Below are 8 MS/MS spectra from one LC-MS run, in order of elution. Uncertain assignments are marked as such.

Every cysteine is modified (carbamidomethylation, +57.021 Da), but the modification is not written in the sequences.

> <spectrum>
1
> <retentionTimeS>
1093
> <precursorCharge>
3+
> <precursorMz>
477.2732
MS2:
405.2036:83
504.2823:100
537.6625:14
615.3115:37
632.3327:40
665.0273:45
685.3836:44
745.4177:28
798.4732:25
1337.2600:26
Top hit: K(+42.01)NISSIIQTLDR
Confidence in the match: 0.45
Other contenders: (+42.01)-KNISSIIQTLDR (confidence 0.35)
Fragment assignments, taking the likeliest candidate:
504.2823  y4
615.3115  y5-17
632.3327  y5
685.3836  b6
745.4177  y6
798.4732  b7

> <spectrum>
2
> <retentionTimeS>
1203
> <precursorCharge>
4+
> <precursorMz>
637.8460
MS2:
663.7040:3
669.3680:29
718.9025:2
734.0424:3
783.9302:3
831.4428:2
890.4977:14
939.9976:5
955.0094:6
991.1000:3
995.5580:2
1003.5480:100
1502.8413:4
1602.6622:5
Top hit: no confident match

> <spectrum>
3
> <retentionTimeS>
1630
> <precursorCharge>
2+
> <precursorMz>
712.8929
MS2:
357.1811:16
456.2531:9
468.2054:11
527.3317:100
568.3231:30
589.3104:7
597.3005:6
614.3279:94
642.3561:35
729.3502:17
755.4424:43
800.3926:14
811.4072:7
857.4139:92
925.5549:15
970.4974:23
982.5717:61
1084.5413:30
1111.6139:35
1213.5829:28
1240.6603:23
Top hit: LAEEGK(+42.01)LDPVVGR
Confidence in the match: 0.99
Other contenders: none
PTMs: acetylation on K6; Precursor mass error: +2.9 ppm; Share of listed intensity explained: 47%; Order not shown by the fragments: L1-A2, P9-R13
Fragment assignments:
357.1811  int(EGK(+42.01))
527.3317  y5
642.3561  y6
755.4424  y7
925.5549  y8
982.5717  y9
1111.6139  y10
1240.6603  y11

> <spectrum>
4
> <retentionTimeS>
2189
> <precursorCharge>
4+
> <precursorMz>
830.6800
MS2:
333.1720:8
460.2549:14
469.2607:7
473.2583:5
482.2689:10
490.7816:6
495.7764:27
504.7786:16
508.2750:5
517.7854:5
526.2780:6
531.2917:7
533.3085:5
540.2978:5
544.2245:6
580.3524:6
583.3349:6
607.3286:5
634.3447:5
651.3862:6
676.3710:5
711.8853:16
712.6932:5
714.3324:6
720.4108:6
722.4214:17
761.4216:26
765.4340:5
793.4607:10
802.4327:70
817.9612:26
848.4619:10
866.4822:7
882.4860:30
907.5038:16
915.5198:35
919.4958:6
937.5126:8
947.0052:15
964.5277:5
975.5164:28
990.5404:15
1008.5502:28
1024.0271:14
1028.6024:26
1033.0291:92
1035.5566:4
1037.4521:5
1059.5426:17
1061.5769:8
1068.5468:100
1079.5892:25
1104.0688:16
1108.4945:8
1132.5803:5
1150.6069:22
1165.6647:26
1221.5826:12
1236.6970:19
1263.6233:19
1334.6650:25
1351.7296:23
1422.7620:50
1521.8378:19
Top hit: none found

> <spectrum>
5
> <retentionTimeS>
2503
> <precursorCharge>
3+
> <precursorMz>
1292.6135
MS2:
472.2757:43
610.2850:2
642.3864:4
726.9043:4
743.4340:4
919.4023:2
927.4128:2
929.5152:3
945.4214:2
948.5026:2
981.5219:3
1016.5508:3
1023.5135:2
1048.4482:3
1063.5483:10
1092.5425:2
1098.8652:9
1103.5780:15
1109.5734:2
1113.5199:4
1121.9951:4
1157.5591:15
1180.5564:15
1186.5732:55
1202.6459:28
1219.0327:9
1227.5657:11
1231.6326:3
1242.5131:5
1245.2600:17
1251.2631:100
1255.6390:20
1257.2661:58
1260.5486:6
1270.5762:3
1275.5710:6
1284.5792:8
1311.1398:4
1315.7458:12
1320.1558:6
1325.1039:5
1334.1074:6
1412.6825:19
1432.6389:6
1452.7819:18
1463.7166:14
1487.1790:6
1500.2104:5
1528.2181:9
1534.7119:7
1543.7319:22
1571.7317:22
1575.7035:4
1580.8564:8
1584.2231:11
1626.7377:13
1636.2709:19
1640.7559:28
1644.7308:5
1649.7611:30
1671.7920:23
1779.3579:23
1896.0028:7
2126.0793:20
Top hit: EM(+15.99)SK(+42.01)AESETGEEGPMVTESDIQHIVSSWTGIPVEK
Confidence in the match: 0.75
Other contenders: (+42.01)-EM(+15.99)SKAESETGEEGPMVTESDIQHIVSSWTGIPVEK (confidence 0.15)
Fragment assignments, taking the likeliest candidate:
472.2757  y4
642.3864  y6
726.9043  y13^2+
743.4340  y7
929.5152  y8
948.5026  y17^2+
1016.5508  y9
1063.5483  y19^2+
1103.5780  y10
1202.6459  y11
1255.6390  y23^2+
1311.1398  y24-18^2+
1315.7458  y12
1320.1558  y24^2+
1452.7819  y13
1463.7166  y27^2+
1528.2181  y28^2+
1571.7317  y29^2+
1580.8564  y14
1636.2709  y30^2+
1671.7920  y31^2+
1896.0028  y17
2126.0793  y19

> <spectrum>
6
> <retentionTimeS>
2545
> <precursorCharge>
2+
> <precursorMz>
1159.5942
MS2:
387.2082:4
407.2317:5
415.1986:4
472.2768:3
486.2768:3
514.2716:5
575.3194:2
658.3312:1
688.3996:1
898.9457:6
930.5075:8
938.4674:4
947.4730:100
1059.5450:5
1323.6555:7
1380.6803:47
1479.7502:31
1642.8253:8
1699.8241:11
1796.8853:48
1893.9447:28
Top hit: unknown

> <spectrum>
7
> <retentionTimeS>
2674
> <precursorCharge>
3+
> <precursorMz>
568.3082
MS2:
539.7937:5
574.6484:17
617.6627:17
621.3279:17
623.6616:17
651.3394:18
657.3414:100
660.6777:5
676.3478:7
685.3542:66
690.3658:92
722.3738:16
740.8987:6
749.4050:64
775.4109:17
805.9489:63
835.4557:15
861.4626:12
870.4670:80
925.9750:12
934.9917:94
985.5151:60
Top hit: no confident match

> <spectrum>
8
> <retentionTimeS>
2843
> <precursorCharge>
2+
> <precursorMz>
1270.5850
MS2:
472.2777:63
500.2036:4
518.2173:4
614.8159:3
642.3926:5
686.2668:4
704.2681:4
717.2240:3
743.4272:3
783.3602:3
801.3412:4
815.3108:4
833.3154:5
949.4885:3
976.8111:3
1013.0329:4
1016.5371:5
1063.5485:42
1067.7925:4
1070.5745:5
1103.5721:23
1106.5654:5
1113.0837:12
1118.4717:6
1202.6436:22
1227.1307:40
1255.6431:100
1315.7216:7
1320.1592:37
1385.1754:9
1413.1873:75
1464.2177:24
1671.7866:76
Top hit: no confident match

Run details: The sample comes from Arabidopsis thaliana. Conditions of this sample: material: rosette leaf, StrepTactin affinity eluate. Peptides were generated by digestion with trypsin. The mass spectrometer was Q Exactive.